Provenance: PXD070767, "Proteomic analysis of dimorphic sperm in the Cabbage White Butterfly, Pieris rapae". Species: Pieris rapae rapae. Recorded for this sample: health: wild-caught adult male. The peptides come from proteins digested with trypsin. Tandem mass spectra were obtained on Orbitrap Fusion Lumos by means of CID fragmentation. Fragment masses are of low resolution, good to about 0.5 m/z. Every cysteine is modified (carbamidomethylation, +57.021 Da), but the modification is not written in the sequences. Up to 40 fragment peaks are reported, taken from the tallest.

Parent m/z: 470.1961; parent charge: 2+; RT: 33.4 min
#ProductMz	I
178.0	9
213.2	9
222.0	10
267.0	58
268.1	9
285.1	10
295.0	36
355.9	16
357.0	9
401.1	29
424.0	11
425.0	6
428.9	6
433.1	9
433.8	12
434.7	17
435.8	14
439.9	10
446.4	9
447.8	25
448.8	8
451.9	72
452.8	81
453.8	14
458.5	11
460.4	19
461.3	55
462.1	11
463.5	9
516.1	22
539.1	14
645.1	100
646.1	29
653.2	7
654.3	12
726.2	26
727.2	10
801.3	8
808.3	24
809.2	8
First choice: MYEDPER
Match confidence: strong
Formula: C39H58N10O15S
Theoretical neutral mass: 938.3804 Da
Error: -2.9 ppm
Share of listed intensity explained: 45%
Observed mass: 938.378 Da
Residues the ladder does not order: P5-R7
Assignments: y3 401.1; y4 516.1; y5 645.1; y6 808.3; b2 295.0; b3 424.0; b4 539.1; a2 267.0; precursor-H2O^2 461.3; y5 iso1 646.1; y6 iso1 809.2